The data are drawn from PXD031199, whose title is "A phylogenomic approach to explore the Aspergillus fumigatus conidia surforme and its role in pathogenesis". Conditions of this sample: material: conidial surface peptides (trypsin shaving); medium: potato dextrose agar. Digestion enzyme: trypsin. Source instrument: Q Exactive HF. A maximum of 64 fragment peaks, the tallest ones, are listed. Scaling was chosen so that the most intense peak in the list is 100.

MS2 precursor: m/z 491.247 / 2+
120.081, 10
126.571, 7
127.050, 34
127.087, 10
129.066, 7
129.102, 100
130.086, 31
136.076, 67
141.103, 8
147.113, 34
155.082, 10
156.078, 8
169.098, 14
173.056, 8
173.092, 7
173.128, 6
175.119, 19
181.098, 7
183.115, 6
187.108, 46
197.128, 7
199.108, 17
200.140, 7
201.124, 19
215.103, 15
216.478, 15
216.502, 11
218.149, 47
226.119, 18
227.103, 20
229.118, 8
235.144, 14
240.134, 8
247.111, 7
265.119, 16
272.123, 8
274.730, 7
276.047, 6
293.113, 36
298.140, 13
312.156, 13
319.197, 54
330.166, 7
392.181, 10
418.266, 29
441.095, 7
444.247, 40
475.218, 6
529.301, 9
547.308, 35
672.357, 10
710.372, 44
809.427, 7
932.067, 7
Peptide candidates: {"GDVYEVTAK": 0.99}
PTMs: none | Chemical formula: C43H68N10O16 | Calculated mass: 980.4815 Da | Share of listed intensity explained: 51% | Bonds covered: 7 of 8 | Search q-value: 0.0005 | Neutral mass: 980.479 Da | Peptide ends: one end was not made by the enzyme
Peak assignments: {"y1-H2O": 129.10, "y1-NH3": 130.09, "Y immonium": 136.08, "y1": 147.11, "b2": 173.06, "y2-H2O": 200.14, "y2-NH3": 201.12, "y2": 218.15, "b3": 272.12, "int EVT-H2O": 312.16, "y3": 319.20, "int EVT": 330.17, "int VYE": 392.18, "y4": 418.27, "y5-H2O": 529.30, "y5": 547.31, "y6": 710.37}